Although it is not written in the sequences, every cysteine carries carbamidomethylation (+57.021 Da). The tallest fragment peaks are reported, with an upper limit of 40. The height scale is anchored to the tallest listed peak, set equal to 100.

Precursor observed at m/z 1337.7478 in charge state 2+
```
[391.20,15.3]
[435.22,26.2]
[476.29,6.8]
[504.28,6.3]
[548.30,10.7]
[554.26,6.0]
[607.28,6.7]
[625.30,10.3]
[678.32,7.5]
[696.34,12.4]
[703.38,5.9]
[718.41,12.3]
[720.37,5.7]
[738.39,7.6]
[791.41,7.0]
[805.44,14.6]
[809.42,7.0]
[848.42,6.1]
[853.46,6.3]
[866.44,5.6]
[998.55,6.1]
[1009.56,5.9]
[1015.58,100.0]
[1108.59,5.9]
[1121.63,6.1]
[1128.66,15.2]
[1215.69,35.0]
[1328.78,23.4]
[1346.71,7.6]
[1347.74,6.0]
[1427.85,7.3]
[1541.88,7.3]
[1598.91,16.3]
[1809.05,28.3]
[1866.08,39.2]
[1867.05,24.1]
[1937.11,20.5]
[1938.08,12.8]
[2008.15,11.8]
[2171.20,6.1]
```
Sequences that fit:
- IGSFVYAAGPLGNVISLPLSGLISNSK (99%)
Error: +2.6 ppm; Intensity explained: 79%; Order not shown by the fragments: I1-V5, P10-L11, P18-L19, G21-L22, S24-K27
Annotation: 435.22 [y4] | 548.30 [y5] | 718.41 [y7] | 805.44 [y8] | 1015.58 [y10] | 1128.66 [y11] | 1215.69 [y12] | 1328.78 [y13] | 1427.85 [y14] | 1541.88 [y15] | 1598.91 [y16] | 1809.05 [y18] | 1866.08 [y19] | 1937.11 [y20] | 2008.15 [y21] | 2171.20 [y22] | 504.28 [b5] | 738.39 [b7] | 809.42 [b8] | 866.44 [b9] | 1346.71 [b14] | 998.55 [y10-NH3] | 720.37 [b7-H2O] | 791.41 [b8-H2O] | 848.42 [b9-H2O] | 391.20 [int. GSFV]

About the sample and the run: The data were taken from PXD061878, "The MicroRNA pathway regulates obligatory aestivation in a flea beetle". Material from Psylliodes chrysocephalus was analysed. Sample conditions: material: whole body, adult females (pool of 4). Enzymatic digestion was performed using trypsin. The peptide ions were fragmented by HCD; the mass spectrometer was Q Exactive.